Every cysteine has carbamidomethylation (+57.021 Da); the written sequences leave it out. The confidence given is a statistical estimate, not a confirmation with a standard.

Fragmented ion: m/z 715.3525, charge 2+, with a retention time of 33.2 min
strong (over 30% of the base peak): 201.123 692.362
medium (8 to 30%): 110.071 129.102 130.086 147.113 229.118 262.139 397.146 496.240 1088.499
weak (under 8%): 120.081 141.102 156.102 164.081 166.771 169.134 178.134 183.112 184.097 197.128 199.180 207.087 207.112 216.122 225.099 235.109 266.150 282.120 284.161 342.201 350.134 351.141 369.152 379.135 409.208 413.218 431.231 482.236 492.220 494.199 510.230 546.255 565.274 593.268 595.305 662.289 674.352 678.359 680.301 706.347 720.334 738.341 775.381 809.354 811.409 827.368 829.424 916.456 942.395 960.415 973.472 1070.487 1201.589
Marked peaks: 110.071 = imm. H, 120.081 = imm. F, 129.102 = y1-H2O, 130.086 = y1-NH3, 147.113 = y1, 169.134 = internal PV-CO, 197.128 = internal PV, 201.123 = a2, 207.087 = internal SH-H2O, 207.112 = internal SF-CO, 225.099 = internal SH, 229.118 = b2, 235.109 = internal SF, 262.139 = y2, 266.150 = internal PVS-H2O, 282.120 = internal GSH, 284.161 = internal PVS, 342.201 = b3, 350.134 = internal SFD, 397.146 = internal N[Deamidated]GSH, 409.208 = y3, 431.231 = internal PVSF, 496.240 = y4, 546.255 = internal PVSFD, 595.305 = y5, 674.352 = y6-H2O, 692.362 = y6, 706.347 = precursor-H2O^2, 720.334 = b7-H2O, 738.341 = b7, 811.409 = y7-H2O, 829.424 = y7, 916.456 = y8, 973.472 = y9, 1070.487 = y10-H2O, 1088.499 = y10, 1201.589 = y11
Likeliest peptide: DILN[Deamidated]GSHPVSFDK
Probability: 0.99
Calculated monoisotopic mass: 1428.6885 Da
Precursor error: +1.4 ppm
Matched intensity: 83%
Protein match: Talin-1 (TLN1, Q9Y490)
Species: Homo sapiens

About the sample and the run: Sampled organism(s): Homo sapiens. Conditions of this sample: clinical group: histologically normal; time: adult; material: platelets; extract: basic reversed-phase peptide fractionation; method: basic reversed-phase fractionation, LTQ Orbitrap Velos; fraction: 22. The fragments were produced by HCD.